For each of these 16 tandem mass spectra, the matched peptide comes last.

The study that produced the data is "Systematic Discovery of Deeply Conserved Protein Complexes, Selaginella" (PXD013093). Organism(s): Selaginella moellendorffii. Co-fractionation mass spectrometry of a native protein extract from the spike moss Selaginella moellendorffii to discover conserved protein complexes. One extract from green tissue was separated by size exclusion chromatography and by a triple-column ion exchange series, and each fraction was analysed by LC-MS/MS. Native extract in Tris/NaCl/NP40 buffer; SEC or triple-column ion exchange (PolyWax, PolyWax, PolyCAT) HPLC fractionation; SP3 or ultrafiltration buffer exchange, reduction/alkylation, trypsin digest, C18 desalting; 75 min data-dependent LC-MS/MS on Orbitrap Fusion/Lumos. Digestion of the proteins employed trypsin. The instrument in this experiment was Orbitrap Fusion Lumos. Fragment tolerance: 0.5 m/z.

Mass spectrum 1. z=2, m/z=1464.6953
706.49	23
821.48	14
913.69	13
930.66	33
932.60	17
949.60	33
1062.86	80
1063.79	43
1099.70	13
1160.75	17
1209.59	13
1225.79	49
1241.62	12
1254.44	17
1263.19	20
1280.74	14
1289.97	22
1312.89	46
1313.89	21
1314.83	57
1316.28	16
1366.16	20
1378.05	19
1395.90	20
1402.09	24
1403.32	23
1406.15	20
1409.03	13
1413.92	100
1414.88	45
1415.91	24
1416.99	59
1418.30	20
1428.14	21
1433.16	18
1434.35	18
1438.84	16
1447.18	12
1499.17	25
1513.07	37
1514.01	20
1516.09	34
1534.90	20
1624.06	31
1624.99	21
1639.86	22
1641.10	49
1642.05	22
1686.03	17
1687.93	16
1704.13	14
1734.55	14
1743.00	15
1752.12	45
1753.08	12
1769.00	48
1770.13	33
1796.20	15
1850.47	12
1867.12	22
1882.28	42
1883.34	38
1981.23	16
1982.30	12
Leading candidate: VVGDSQNTM(+15.99)VLQQVTSYLQDDVESEK
ID confidence: confident, 99%
Molecular formula: C122H198N32O49S | Mass error: +1.9 ppm
Identified fragments: 1413.92: y12, 1062.86: y9, 1416.99: b13, 1225.79: y10, 1641.10: y14, 1769.00: y15, 1312.89: y11, 1414.88: y12+i, 1063.79: y9+i, 1882.28: y16, 1883.34: y16+i, 1513.07: y13, 1516.09: b14, 949.60: y8, 930.66: b9-H2O, 1770.13: y15+i, 706.49: y6, 1867.12: b17, 1642.05: y14+i, 1313.89: y11+i, 1395.90: y12-H2O, 1514.01: y13+i, 1686.03: b16-H2O, 1160.75: b11, 1981.23: y17, 1704.13: b16, 1982.30: y17+i

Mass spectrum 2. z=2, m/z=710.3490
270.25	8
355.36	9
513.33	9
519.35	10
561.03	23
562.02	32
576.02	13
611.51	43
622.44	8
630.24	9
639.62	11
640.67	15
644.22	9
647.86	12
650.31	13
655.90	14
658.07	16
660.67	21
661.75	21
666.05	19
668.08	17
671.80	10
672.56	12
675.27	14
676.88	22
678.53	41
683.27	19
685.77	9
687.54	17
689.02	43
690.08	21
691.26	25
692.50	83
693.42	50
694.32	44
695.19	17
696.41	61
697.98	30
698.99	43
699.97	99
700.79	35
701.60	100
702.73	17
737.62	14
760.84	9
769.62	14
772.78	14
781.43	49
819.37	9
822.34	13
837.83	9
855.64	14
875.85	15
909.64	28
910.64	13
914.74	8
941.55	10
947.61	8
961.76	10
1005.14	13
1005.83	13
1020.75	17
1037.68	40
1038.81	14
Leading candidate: VGLIQQGM(+15.99)DSAER
ID confidence: confident, 98%
Molecular formula: C57H98N18O22S | Mass error: +0.8 ppm
Identified fragments: 701.60: p-H2O²⁺, 696.41: b7, 781.43: y7, 678.53: b7-H2O, 1037.68: y9, 909.64: y8, 1038.81: y9+i, 910.64: y8+i, 576.02: y10²⁺, 639.62: b6, 941.55: b9-NH3, 519.35: y9²⁺, 355.36: a4, 270.25: b3, 622.44: b6-NH3

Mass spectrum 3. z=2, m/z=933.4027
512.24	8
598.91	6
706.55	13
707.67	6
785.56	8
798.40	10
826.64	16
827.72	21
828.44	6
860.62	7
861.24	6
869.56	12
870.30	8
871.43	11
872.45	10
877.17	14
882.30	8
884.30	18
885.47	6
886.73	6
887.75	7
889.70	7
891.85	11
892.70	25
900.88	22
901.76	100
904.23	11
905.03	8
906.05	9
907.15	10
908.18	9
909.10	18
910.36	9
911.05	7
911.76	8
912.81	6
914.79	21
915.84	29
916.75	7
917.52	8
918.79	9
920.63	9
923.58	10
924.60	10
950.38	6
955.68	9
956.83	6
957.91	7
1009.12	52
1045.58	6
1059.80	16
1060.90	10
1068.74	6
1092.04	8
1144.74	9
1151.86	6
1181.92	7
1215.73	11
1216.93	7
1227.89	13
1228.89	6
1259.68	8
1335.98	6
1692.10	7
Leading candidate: (+42.01)-ASM(+15.99)TSDM(+15.99)IESVQEAHR
ID confidence: probable, 90%
Molecular formula: C73H120N22O31S2 | Mass error: -1.2 ppm
Identified fragments: 826.64: y7, 877.17: y15²⁺, 1215.73: y10, 924.60: p-H2O²⁺, 798.40: b7, 955.68: y8, 512.24: y4, 1068.74: y9, 956.83: y8+i

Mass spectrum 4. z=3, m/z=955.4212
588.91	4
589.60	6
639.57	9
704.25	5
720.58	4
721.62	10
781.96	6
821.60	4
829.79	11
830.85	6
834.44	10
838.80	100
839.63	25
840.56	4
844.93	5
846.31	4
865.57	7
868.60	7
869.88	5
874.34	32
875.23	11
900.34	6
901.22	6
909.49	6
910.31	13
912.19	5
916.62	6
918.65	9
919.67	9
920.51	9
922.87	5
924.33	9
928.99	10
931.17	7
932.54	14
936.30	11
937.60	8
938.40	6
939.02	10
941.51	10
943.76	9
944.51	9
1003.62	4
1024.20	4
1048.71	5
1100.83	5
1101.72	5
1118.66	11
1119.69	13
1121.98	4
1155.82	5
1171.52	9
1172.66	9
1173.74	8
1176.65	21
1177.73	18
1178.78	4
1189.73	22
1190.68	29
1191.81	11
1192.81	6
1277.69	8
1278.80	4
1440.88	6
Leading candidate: EDTGVETSVEAAPTAETPEETGEETER
ID confidence: probable, 90%
Molecular formula: C115H182N30O55 | Mass error: +1.8 ppm
Identified fragments: 838.80: y15²⁺, 874.34: y16²⁺, 1189.73: b12, 1176.65: y10, 1177.73: y10+i, 932.54: y8-H2O, 1118.66: b11, 639.57: y11²⁺, 918.65: b9, 1171.52: b12-H2O, 1277.69: y11, 1440.88: b15-H2O, 909.49: y17²⁺, 720.58: y6, 821.60: y7, 588.91: y10²⁺, 1278.80: y11+i

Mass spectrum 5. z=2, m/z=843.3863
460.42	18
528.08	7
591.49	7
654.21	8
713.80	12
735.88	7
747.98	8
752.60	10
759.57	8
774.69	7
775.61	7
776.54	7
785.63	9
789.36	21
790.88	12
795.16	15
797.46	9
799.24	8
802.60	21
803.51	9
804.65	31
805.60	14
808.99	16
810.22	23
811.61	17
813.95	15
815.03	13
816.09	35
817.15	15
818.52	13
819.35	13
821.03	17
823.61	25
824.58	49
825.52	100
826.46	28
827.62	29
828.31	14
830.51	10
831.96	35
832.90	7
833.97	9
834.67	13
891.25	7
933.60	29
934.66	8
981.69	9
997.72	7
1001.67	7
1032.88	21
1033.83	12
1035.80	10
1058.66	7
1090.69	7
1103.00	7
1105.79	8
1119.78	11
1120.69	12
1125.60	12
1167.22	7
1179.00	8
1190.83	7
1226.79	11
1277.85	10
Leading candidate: SSSM(+15.99)TGSVESGTVAVDR
ID confidence: probable, 90%
Molecular formula: C65H112N20O30S | Mass error: +0.4 ppm
Identified fragments: 804.65: y8, 933.60: y9, 1032.88: y10, 460.42: y4, 805.60: y8+i, 834.67: p-H2O²⁺, 1033.83: y10+i, 1226.79: b13, 1119.78: y11, 1277.85: y13, 654.21: b7, 934.66: y9+i

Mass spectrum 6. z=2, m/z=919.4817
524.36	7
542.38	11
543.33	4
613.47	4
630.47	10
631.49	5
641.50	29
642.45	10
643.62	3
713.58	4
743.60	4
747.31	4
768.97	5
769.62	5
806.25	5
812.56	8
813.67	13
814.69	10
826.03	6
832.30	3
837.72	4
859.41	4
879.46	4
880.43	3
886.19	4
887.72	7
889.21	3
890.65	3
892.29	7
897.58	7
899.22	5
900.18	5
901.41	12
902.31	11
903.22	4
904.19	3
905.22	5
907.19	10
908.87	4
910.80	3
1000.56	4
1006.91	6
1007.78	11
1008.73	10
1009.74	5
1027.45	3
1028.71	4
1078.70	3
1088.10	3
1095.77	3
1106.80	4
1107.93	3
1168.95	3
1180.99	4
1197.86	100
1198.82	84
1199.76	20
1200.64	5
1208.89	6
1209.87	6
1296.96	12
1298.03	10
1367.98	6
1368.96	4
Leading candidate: EVELAVPVEELPQSGNK
ID confidence: probable, 90%
Molecular formula: C80H132N20O29 | Mass error: +1.1 ppm
Identified fragments: 1197.86: y11, 1198.82: y11+i, 641.50: b6, 1296.96: y12, 542.38: b5, 630.47: y6, 1298.03: y12+i, 642.45: b6+i, 524.36: b5-H2O, 1208.89: b11, 1367.98: y13, 1209.87: b11+i, 631.49: y6+i, 543.33: b5+i, 1368.96: y13+i, 743.60: y7, 837.72: b8, 1095.77: b10

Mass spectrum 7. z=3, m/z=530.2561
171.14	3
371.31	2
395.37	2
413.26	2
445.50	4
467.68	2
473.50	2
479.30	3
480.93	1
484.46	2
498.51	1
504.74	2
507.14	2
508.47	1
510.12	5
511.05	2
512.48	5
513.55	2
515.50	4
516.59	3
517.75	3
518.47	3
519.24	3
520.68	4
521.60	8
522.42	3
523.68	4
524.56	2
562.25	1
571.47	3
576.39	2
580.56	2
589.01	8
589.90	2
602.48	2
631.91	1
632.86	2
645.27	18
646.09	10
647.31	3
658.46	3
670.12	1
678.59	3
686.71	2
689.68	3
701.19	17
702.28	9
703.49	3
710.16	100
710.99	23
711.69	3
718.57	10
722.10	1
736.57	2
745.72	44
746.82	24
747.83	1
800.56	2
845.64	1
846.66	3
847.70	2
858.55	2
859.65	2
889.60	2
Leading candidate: VAELEEEMSSLHSK
ID confidence: confident, 99%
Molecular formula: C66H109N17O26S | Mass error: +0.9 ppm
Identified fragments: 710.16: y12²⁺, 745.72: y13²⁺, 645.27: y11²⁺, 701.19: y12-H2O²⁺ or y12-NH3²⁺, 589.01: y10²⁺, 571.47: y5, 658.46: y6, 678.59: b12²⁺, 171.14: b2, 800.56: b7

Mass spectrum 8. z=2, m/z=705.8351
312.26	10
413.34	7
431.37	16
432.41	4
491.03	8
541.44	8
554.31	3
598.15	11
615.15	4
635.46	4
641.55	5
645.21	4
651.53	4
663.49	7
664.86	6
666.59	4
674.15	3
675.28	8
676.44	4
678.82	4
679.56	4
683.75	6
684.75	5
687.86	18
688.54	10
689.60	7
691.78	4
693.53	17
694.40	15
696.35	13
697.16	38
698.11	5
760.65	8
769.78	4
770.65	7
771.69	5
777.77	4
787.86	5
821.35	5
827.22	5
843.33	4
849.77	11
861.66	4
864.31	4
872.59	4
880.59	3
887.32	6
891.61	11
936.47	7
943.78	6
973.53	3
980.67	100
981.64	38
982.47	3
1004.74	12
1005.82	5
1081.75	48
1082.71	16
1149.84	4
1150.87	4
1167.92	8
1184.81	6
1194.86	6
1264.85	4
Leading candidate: DTITPLSEYEDK
ID confidence: confident, 99%
Molecular formula: C61H95N13O25 | Mass error: -0.4 ppm
Identified fragments: 980.67: y8, 1081.75: y9, 697.16: p-H2O²⁺, 981.64: y8+i, 1082.71: y9+i, 431.37: b4, 598.15: y10²⁺, 312.26: b3-H2O, 541.44: y9²⁺, 491.03: y8²⁺, 770.65: y6, 413.34: b4-H2O, 1194.86: y10, 641.55: b6, 432.41: b4+i, 1149.84: b10, 1264.85: b11, 554.31: y4

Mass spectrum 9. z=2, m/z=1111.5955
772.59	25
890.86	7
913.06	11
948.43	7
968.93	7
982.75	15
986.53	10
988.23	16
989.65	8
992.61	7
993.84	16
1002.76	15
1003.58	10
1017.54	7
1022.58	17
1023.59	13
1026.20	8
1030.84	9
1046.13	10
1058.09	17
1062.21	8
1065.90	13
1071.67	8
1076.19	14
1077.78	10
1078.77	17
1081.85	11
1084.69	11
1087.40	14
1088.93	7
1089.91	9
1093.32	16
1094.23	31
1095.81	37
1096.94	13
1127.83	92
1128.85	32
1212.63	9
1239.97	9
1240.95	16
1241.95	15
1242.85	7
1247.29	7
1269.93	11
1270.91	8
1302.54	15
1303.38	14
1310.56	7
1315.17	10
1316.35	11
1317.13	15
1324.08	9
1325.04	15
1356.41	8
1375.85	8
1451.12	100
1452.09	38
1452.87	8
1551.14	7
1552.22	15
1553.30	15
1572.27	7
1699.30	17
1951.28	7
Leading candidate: NYFVFTPLLPSVTAGTLEPR
ID confidence: probable, 90%
Molecular formula: C105H160N24O29 | Mass error: -0.8 ppm
Identified fragments: 1451.12: y14, 1127.83: y11, 1452.09: y14+i, 1095.81: b9, 1128.85: y11+i, 772.59: b6, 1078.77: b9-NH3, 1699.30: y16, 1240.95: y12, 1553.30: y15+i, 1552.22: y15, 982.75: b8, 1241.95: y12+i, 1096.94: b9+i, 1077.78: b9-H2O, 1030.84: y10, 890.86: y17-H2O²⁺, 1551.14: b14, 1951.28: b18

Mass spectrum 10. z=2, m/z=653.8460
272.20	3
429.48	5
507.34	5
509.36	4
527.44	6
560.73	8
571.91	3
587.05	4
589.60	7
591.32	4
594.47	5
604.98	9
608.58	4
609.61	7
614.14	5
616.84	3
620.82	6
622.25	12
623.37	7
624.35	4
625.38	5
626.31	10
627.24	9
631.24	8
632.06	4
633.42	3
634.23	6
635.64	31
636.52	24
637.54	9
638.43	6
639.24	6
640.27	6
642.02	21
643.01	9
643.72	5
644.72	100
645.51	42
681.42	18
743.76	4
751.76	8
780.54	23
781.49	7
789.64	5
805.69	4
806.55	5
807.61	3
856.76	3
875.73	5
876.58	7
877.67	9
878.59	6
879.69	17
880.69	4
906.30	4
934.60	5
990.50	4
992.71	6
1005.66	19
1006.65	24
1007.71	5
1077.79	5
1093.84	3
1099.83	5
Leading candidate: VNTLVVSSSDSAK
ID confidence: confident, 99%
Molecular formula: C54H95N15O22 | Mass error: -0.1 ppm
Identified fragments: 644.72: p-H2O²⁺, 780.54: y8, 681.42: y7, 879.69: y9, 626.31: b6, 609.61: b6-NH3, 781.49: y8+i, 527.44: b5, 992.71: y10, 594.47: y6, 507.34: y5, 509.36: b5-H2O, 880.69: y9+i, 608.58: b6-H2O

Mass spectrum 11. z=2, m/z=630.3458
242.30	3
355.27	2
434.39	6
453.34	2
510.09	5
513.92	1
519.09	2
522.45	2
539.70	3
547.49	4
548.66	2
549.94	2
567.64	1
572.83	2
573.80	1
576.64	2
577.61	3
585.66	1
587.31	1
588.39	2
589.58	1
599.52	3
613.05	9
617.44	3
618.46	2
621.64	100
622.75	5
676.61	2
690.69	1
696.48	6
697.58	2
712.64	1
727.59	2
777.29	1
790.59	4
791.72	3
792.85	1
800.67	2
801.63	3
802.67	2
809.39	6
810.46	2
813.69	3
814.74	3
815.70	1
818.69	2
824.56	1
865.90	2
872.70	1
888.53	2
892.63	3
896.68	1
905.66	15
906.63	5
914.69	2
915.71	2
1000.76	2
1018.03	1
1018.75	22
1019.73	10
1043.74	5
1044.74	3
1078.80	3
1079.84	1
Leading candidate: QLLDNEISSIK
ID confidence: probable, 90%
Not ruled out: LQLSSDAVADLK (unlikely, 5%)
More than one sequence is compatible with the scan.
Molecular formula: C54H94N14O20 | Mass error: +0.1 ppm
Identified fragments, taking the likeliest candidate: 621.64: p-H2O²⁺, 1018.75: y9, 905.66: y8, 1019.73: y9+i, 696.48: b6-NH3, 434.39: y4, 906.63: y8+i, 510.09: y9²⁺, 790.59: y7, 547.49: y5, 676.61: y6, 697.58: b6-NH3+i, 548.66: y5+i

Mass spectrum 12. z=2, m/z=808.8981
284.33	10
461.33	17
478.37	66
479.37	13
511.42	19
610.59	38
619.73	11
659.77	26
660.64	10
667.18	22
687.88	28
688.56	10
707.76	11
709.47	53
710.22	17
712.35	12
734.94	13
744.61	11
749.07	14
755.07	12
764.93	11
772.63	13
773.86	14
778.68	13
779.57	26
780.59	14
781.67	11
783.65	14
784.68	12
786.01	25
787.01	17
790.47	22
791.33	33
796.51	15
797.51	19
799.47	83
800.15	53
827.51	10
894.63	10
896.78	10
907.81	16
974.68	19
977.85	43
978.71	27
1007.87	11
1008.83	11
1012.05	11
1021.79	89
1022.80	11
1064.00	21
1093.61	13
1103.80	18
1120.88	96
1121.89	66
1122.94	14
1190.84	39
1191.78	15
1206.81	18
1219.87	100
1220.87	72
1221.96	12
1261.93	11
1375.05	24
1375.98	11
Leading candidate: IEALSEFDMAVYTK
ID confidence: confident, 99%
Molecular formula: C73H113N15O24S | Mass error: +0.8 ppm
Identified fragments: 799.47: p-H2O²⁺, 1190.84: y10, 1375.05: y12, 790.47: b7, 974.68: y8, 1206.81: b11, 1103.80: y9, 1191.78: y10+i, 772.63: b7-H2O, 712.35: y6, 1375.98: y12+i, 827.51: y7

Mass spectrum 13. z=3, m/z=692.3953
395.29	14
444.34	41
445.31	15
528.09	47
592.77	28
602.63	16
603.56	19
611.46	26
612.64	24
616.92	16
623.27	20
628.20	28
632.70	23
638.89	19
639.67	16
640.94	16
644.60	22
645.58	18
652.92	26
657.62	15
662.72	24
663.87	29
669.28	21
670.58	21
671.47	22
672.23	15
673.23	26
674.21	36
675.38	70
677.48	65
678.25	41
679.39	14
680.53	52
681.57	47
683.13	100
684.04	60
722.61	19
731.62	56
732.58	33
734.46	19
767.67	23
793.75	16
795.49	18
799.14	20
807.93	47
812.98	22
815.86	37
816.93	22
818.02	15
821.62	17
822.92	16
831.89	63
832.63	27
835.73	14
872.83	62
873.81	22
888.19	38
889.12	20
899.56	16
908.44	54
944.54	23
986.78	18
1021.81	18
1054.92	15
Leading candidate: STSAVYIVAEPLLSSLPTVK
ID confidence: probable, 90%
Molecular formula: C95H159N21O30 | Mass error: +3.8 ppm
Identified fragments: 677.48: y13²⁺, 731.62: y7, 528.09: y10²⁺, 444.34: y4, 815.86: y15²⁺, 732.58: y7+i, 628.20: y12²⁺, 821.62: b8, 445.31: y4+i

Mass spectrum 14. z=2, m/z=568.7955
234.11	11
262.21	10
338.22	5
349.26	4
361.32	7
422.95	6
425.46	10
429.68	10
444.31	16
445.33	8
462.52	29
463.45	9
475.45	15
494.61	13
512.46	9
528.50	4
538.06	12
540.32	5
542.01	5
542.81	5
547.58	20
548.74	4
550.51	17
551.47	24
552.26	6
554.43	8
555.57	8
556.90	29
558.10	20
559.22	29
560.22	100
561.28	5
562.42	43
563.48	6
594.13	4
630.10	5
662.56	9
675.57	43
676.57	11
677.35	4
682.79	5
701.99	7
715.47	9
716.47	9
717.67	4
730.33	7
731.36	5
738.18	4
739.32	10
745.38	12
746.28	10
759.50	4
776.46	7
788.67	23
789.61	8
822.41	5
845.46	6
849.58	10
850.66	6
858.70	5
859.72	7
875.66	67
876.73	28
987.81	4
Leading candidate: NFSLLSNWR
ID confidence: confident, 99%
Molecular formula: C52H77N15O14 | Mass error: -0.9 ppm
Identified fragments: 560.22: p-H2O²⁺, 875.66: y7, 562.42: y4, 675.57: y5, 462.52: b4, 876.73: y7+i, 788.67: y6, 444.31: b4-H2O, 475.45: y3, 676.57: y5+i, 262.21: b2, 662.56: b6, 463.45: b4+i, 789.61: y6+i, 776.46: b7, 361.32: y2, 563.48: y4+i, 858.70: y7-NH3, 759.50: b7-NH3, 349.26: b3

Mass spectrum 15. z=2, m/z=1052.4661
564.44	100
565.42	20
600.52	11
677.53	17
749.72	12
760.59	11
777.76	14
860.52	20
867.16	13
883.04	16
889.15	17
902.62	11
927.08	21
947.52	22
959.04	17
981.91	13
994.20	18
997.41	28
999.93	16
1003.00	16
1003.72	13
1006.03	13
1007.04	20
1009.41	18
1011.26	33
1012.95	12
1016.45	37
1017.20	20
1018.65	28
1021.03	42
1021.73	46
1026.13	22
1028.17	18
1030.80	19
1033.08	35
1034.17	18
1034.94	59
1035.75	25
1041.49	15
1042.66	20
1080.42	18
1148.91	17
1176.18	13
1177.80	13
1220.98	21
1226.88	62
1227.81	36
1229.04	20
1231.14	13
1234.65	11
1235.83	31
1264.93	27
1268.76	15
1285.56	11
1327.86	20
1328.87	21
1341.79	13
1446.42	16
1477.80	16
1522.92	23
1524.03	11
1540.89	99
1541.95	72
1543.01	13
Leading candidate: SEDETGSATPYM(+15.99)AAIPEYR
ID confidence: probable, 90%
Molecular formula: C89H134N22O35S | Mass error: +3.5 ppm
Identified fragments: 564.44: y4, 1540.89: b15, 1541.95: b15+i, 1226.88: y10, 1227.81: y10+i, 1522.92: b15-H2O, 1327.86: y11, 565.42: y4+i, 860.52: b9-H2O, 1009.41: y18²⁺, 677.53: y5, 1524.03: b15-H2O+i, 1285.56: b12

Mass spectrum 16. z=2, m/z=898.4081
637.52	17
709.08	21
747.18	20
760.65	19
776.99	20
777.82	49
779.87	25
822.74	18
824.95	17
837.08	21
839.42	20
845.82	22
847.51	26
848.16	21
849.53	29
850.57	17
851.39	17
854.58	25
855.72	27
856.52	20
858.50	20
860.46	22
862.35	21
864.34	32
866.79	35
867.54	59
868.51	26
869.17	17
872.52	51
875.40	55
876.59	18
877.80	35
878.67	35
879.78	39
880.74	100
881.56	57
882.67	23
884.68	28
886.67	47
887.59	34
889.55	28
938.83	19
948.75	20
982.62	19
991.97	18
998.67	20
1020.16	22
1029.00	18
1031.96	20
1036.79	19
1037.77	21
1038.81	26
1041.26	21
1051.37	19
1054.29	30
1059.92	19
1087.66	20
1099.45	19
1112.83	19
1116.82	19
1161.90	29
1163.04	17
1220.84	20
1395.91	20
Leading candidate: TTSETDYMTEYVVTR
ID confidence: probable, 90%
Molecular formula: C76H118N18O30S | Mass error: +1.9 ppm
Identified fragments: 867.54: y7, 889.55: p-H2O²⁺, 868.51: y7+i, 848.16: y14²⁺, 998.67: y8, 637.52: y5